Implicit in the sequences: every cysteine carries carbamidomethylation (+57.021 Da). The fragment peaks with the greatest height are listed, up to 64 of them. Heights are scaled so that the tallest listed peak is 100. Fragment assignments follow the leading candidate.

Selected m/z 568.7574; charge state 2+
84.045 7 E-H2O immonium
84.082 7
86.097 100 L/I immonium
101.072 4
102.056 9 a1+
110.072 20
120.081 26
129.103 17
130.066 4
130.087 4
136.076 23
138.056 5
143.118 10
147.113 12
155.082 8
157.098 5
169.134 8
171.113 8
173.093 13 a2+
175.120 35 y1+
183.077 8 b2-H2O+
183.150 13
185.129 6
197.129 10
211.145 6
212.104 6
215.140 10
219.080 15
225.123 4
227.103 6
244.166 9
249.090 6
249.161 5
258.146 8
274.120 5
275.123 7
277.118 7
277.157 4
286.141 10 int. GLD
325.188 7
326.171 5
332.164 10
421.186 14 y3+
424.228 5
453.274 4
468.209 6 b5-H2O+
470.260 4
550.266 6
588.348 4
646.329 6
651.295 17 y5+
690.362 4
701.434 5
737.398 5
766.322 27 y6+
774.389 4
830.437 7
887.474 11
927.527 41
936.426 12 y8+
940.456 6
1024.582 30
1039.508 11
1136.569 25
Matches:
  EAGLDMVMDR 0.99
Modifications: none | Molecular formula: C45H77N13O17S2 | Calculated mass: 1135.5002 Da | Precursor error: +0.1 ppm | Backbone bonds with an ion: 5 of 9 | Protein match: CoA-binding domain-containing protein (SRIMR7_36790, A0ABY3ZD58) | Protein's organism: Streptomyces rimosus | Measured neutral mass: 1135.500 Da

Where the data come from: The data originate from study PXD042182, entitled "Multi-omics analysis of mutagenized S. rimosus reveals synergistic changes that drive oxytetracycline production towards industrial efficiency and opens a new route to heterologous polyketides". Taxonomy: Streptomyces rimosus subsp. rimosus. Conditions of this sample: material: cells. Digest: trypsin. Acquired on Q Exactive HF. Fragment peaks have been charge-reduced to 1+ wherever their charge could be determined.